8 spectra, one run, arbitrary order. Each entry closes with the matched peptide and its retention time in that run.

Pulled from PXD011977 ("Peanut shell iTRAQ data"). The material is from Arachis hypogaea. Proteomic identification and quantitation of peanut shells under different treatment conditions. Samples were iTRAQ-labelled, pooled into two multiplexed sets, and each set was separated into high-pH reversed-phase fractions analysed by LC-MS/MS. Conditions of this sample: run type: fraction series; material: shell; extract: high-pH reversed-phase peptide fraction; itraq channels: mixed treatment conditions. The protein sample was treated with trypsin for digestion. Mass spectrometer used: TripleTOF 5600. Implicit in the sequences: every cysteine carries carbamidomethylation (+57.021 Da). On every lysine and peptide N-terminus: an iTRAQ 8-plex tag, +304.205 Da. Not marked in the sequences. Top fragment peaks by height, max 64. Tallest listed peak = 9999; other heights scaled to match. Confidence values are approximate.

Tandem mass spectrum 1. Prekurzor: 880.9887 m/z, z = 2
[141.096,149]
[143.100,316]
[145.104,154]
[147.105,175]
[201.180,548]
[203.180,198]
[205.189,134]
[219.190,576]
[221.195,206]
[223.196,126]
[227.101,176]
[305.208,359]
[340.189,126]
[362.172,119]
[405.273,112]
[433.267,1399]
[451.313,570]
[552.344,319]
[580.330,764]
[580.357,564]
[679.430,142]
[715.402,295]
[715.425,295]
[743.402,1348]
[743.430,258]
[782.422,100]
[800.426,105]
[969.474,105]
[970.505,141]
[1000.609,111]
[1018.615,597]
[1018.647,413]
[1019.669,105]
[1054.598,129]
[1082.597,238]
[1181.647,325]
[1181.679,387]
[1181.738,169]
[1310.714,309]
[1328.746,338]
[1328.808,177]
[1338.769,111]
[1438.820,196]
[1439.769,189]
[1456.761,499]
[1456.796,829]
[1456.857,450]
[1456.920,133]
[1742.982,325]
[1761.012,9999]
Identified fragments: 340.189 = internal PEL | 405.273 = a_1 | 433.267 = b_1 | 451.313 = y_1 | 552.344 = a_2 | 580.330 = b_2 | 580.357 = y_2 | 679.430 = y_3 | 715.402 = a_3 | 743.402 = b_3 | 1000.609 = y_6-H2O | 1018.615 = y_6 | 1082.597 = b_6 | 1181.647 = b_7 | 1181.679 = y_7 | 1310.714 = b_8 | 1328.746 = y_8 | 1761.012 = prec
Top candidate: QFYPELVEK
Est. probability: 0.99
Retention time: 25.6 min

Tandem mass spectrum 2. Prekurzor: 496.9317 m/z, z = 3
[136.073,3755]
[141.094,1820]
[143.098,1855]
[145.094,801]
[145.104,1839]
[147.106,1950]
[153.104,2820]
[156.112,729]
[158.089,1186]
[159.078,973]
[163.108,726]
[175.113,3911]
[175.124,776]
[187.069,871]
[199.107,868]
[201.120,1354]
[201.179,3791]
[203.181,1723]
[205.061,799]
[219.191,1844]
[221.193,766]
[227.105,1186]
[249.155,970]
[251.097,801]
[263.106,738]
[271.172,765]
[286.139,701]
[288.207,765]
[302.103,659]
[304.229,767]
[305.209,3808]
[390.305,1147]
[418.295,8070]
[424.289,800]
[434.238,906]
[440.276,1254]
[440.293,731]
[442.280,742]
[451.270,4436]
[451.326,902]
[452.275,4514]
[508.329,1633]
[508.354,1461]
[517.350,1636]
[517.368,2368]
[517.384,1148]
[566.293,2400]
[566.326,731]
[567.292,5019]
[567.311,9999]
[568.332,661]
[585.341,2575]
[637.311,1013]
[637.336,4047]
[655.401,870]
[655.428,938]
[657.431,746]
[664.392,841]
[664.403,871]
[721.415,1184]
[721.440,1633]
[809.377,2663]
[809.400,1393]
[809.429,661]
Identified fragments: 136.073 = imm. Y | 271.172 = y_2-NH3 | 286.139 = internal DLG | 288.207 = y_2 | 424.289 = a_1 | 434.238 = y_3-NH3 | 451.270 = y_3 | 452.275 = b_1 | 566.293 = y_4 | 567.311 = b_2 | 637.336 = y_5 | 809.377 = y_7
Top candidate: FDLGDADYLR
Est. probability: 0.99
Retention time: 33.6 min

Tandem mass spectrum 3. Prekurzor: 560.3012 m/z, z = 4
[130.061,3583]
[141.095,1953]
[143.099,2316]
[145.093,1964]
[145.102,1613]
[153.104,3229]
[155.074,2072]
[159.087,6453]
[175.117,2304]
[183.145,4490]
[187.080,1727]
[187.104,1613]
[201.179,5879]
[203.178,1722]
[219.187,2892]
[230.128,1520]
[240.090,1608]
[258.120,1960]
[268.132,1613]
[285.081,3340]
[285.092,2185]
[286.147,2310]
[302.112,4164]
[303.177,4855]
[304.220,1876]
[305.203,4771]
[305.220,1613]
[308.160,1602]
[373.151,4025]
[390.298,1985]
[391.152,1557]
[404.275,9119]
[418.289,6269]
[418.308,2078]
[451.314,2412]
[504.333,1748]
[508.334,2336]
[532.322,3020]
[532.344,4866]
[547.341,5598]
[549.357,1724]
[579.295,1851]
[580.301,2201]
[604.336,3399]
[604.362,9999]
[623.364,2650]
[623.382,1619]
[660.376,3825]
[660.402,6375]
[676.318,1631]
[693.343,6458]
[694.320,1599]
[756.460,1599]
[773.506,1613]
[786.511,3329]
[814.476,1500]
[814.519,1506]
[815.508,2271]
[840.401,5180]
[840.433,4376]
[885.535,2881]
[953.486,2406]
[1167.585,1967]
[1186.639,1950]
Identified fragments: 175.117 = y_1 | 286.147 = y_2-NH3 | 303.177 = y_2 | 373.151 = internal AWD | 390.298 = a_1 | 418.289 = b_1 | 547.341 = b_2 | 579.295 = y_4 | 604.362 = b_3 | 693.343 = y_5 | 840.401 = y_6 | 885.535 = b_6 | 953.486 = y_7 | 1167.585 = y_9 | 1186.639 = b_8
Top candidate: LEGPIAWDVLFNFEQR
Est. probability: 0.99
Retention time: 59.0 min

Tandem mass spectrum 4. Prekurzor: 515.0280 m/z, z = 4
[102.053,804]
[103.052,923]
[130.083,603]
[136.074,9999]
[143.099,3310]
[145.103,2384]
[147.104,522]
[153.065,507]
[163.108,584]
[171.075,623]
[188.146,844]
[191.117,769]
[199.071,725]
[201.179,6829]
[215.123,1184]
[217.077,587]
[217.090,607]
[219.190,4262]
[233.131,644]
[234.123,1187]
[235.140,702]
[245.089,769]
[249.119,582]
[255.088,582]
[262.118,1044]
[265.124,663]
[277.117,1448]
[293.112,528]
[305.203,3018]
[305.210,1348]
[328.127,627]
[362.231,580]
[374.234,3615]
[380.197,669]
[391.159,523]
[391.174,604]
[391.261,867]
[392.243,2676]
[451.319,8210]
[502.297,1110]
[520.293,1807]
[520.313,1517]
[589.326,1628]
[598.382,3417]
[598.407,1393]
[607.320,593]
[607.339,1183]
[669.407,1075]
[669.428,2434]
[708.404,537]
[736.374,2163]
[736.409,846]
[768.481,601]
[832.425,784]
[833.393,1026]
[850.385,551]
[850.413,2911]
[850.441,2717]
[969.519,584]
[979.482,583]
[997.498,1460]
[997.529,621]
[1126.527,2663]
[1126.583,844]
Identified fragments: 136.074 = imm. Y | 234.123 = internal NF-CO | 262.118 = internal NF | 277.117 = internal FE | 293.112 = internal EY | 305.210 = tag ion | 391.159 = internal ENF | 392.243 = b_1 | 451.319 = y_1 | 502.297 = b_2-H2O | 520.313 = b_2 | 589.326 = b_3-H2O | 598.382 = y_2 | 607.339 = b_3 | 669.428 = y_3 | 736.374 = b_4 | 768.481 = y_4 | 832.425 = b_5-H2O | 833.393 = b_5-NH3 | 850.413 = b_5 | 979.482 = b_6-H2O | 997.498 = b_6 | 1126.527 = b_7
Top candidate: SQSENFEYVAFK
Est. probability: 0.99
Retention time: 26.2 min

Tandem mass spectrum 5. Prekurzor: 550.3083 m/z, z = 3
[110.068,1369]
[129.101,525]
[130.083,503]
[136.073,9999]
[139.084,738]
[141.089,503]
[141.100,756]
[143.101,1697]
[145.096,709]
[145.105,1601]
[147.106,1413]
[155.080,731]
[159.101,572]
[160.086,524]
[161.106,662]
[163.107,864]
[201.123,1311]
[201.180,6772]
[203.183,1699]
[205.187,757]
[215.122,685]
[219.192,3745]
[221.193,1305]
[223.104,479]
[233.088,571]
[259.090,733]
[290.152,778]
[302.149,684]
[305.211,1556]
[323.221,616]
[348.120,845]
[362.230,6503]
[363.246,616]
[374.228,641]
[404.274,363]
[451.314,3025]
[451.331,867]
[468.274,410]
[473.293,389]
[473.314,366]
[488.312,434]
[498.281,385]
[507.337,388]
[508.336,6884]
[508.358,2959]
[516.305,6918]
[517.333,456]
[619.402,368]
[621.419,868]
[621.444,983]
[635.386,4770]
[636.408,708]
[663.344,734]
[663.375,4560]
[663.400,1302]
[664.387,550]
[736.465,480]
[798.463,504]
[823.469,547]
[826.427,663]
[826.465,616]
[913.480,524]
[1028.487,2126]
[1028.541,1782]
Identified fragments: 136.073 = imm. Y | 155.080 = internal PG | 302.149 = internal PGF | 305.211 = tag ion | 362.230 = b_1 | 451.314 = y_1 | 488.312 = a_3 | 508.336 = y_2 | 516.305 = b_3 | 621.419 = y_3 | 663.375 = b_4 | 823.469 = y_5 | 826.427 = b_5 | 913.480 = b_6 | 1028.487 = b_7
Top candidate: GPGFYSDIGK
Est. probability: 0.99
Retention time: 17.9 min

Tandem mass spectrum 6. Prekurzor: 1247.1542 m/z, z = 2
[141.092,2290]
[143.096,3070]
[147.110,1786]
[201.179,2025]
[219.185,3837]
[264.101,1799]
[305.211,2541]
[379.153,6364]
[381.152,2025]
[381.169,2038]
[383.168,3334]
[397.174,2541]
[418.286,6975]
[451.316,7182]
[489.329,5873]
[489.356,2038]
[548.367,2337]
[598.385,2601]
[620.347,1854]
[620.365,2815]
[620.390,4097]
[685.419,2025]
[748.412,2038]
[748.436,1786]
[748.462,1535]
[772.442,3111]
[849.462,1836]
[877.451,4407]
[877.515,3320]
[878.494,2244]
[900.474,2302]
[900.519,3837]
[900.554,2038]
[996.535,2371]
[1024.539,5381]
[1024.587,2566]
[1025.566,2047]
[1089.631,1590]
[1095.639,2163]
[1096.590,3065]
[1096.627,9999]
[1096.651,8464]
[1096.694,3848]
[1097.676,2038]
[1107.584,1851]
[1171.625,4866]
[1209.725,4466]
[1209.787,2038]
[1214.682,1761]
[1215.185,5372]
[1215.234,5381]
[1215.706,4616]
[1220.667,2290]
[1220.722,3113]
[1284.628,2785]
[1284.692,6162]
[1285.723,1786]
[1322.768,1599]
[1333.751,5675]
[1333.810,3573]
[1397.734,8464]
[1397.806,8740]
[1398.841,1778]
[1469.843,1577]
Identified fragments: 305.211 = tag ion | 451.316 = y_1 | 489.329 = b_2 | 598.385 = y_2 | 620.365 = b_3 | 685.419 = y_3 | 748.436 = b_4 | 772.442 = y_4 | 900.519 = y_6 | 1024.539 = b_6 | 1096.627 = y_8 | 1107.584 = b_7-CH4SO | 1209.725 = y_9 | 1215.185 = prec-CH4SO++ | 1220.667 = b_8-CH4SO | 1333.751 = b_9-CH4SO | 1397.734 = b_9 | 1469.843 = y_11
Top candidate: LAMQEFM[Oxidation]ILPVGASSFK
Est. probability: 0.99
Retention time: 50.9 min

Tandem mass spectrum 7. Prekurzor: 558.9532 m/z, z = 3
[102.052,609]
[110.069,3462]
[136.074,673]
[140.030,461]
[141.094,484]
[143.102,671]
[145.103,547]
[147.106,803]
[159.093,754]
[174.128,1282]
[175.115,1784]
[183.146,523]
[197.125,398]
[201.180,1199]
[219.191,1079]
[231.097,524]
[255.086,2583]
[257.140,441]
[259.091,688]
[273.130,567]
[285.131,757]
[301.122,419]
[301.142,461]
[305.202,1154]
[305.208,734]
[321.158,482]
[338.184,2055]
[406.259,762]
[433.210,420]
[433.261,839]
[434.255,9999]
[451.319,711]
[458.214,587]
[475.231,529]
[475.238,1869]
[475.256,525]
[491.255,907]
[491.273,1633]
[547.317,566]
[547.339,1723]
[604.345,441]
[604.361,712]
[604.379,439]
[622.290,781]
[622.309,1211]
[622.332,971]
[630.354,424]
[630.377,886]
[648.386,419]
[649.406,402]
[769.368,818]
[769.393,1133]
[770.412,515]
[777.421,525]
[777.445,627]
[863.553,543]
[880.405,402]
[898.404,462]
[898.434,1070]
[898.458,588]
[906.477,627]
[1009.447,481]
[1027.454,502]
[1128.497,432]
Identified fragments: 110.069 = imm. H | 136.074 = imm. Y | 231.097 = internal TE | 259.091 = internal EE | 321.158 = y_2-NH3 | 338.184 = y_2 | 406.259 = a_1 | 434.255 = b_1 | 458.214 = y_3-NH3 | 475.238 = y_3 | 547.339 = b_2 | 622.309 = y_4 | 630.377 = b_3-H2O | 648.386 = b_3 | 769.368 = y_5 | 777.421 = b_4 | 880.405 = y_6-H2O | 898.434 = y_6 | 906.477 = b_5 | 1009.447 = y_7-H2O | 1027.454 = y_7 | 1128.497 = y_8
Top candidate: EITEEFFHYR
Est. probability: 0.99
Retention time: 31.5 min

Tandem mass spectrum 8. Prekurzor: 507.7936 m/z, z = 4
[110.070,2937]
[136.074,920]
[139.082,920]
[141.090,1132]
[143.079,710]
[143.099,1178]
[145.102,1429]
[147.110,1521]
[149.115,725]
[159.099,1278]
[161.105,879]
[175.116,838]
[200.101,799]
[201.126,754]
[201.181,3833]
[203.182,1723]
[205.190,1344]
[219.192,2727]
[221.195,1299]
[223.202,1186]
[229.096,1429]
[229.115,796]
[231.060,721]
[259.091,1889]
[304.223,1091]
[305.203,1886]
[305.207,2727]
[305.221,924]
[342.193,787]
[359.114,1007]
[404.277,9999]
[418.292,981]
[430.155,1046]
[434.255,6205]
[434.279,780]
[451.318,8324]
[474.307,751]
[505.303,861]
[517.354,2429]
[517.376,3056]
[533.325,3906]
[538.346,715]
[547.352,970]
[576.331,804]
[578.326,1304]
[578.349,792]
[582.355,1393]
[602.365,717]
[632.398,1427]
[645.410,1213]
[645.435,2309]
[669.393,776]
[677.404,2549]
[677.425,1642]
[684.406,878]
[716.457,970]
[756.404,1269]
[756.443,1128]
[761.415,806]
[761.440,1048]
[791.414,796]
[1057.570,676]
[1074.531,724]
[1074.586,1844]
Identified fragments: 404.277 = b_1 | 430.155 = internal AQDD | 451.318 = y_1 | 582.355 = y_2 | 645.435 = b_3 | 669.393 = y_3 | 716.457 = b_4 | 1074.586 = b_7
Top candidate: VLQAQDDVVSSMK
Est. probability: 0.99
Retention time: 27.6 min